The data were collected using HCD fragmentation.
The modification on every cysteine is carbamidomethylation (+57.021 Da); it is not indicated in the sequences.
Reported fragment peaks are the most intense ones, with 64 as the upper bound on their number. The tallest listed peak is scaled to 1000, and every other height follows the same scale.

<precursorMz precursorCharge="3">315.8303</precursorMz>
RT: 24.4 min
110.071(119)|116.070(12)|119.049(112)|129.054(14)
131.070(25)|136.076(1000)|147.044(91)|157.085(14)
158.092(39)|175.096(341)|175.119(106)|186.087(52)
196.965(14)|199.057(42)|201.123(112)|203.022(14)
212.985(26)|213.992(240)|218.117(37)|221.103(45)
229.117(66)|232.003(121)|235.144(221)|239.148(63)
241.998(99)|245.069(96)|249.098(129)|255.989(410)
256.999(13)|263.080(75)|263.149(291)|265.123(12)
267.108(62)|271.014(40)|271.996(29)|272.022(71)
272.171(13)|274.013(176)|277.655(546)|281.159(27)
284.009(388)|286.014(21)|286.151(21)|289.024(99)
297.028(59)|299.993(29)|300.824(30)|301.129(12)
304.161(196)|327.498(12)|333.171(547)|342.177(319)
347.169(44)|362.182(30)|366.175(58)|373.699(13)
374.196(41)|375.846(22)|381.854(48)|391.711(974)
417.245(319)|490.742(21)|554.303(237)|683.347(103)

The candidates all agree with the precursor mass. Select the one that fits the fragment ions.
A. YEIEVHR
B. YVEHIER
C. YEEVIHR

Answer: B

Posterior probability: 99%
Interpreted peaks: immonium H (110.07) | immonium Y (136.08) | y1-17 (158.09) | y1 (175.12) | internal VE-28 (201.12) | internal VE (229.12) | a2 (235.14) | internal EH-18 (249.10) | b4^2+ (265.12) | internal EH (267.11) | y4^2+ (277.66) | y2-18 (286.15) | y2 (304.16) | y5-18^2+ (333.17) | y5^2+ (342.18) | internal VEH (366.18) | y6^2+ (391.71) | y3 (417.25) | y4 (554.30) | y5 (683.35)